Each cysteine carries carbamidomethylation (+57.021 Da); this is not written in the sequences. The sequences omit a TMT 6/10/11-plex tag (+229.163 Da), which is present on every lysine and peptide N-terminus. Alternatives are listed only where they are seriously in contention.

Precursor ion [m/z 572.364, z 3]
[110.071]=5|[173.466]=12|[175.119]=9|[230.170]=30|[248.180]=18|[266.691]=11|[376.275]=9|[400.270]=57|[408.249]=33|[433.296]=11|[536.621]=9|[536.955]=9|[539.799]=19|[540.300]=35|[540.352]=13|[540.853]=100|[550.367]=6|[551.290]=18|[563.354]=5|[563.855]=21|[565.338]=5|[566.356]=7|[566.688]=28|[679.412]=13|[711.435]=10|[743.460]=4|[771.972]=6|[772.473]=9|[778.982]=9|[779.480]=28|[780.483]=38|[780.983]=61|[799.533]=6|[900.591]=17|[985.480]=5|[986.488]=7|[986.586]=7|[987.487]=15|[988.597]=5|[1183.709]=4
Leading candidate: KLAEAPDRK (good, 90%)
Molecular formula: C68[13C]12H138N17[15N]3O20
Bonds covered: 3 of 8
Fragment assignments:
230.170 → cleaved tag
266.691 → y2++
376.275 → y1
408.249 → y5++
566.356 → prec-H2O+++
566.688 → prec-NH3+++
900.591 → b4
1183.709 → b7

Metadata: In terms of species, the sample is from Thermochaetoides thermophila. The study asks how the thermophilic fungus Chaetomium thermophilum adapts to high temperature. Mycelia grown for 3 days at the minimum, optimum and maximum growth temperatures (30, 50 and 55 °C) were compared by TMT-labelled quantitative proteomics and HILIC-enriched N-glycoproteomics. Conditions of this sample: strain: CGMCC 3.17990; material: mycelium; medium: CCM medium; time: 3 days growth; temperature: 30, 50 and 55 °C mixed in one TMT set; fraction: 13. Cleaved with trypsin. Setup: Q Exactive Plus, HCD.